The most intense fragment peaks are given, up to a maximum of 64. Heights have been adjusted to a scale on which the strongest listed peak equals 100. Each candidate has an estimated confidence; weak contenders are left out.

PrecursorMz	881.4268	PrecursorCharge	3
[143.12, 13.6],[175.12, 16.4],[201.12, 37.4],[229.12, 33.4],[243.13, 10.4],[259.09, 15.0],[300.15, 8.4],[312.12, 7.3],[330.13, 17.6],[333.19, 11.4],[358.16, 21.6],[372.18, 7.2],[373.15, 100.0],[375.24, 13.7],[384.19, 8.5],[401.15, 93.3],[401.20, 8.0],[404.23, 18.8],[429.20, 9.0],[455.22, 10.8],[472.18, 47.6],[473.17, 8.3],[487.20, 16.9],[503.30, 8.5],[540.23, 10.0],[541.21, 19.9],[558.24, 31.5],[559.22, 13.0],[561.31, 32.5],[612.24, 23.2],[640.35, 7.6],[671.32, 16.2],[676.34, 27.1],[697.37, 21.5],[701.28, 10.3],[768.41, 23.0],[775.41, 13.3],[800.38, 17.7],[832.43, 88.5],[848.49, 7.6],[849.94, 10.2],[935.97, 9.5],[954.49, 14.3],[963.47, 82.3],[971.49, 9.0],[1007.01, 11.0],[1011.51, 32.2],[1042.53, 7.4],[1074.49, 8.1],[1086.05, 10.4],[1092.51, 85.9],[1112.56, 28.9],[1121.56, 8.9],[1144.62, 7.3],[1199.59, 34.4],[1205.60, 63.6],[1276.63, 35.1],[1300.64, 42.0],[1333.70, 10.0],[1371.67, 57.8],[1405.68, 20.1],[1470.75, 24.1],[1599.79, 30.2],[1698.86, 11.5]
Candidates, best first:
  C(pyrocam)SGIASAAATAVEVATSTGWAGHVAGTR - moderate
Ion assignments:
373.15,a4
401.15,b4
1371.67,y14
472.18,b5
1300.64,y13
201.12,int(VE-CO)
1199.59,y12
229.12,int(VE)
1011.51,y10
1599.79,y16
1112.56,y11
1470.75,y15
612.24,b7-H2O
768.41,y8
697.37,y7
541.21,b6-H2O
404.23,y4
175.12,y1
954.49,y9
559.22,b6
1698.86,y17
333.19,y3
1007.01,y21^2
1086.05,y23^2
701.28,b8
849.94,y17^2
935.97,y19^2
971.49,y20^2
1121.56,y24^2
503.30,y5
300.15,int(AVE)
401.20,int(TAVE)
640.35,y6
1042.53,y22^2

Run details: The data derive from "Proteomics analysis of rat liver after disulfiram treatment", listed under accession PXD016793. The sample under study is from Rattus norvegicus. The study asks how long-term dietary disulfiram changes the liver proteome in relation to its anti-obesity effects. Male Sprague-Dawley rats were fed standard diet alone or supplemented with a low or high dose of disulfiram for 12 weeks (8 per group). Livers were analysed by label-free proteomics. Recorded for this sample: strain: Sprague-Dawley; material: liver; treatment: disulfiram; dose: 100 mg/kg body weight; medium: standard diet; time: 12 weeks. The enzyme used for digestion was trypsin. Fragment spectra were generated by HCD and measured on Q Exactive.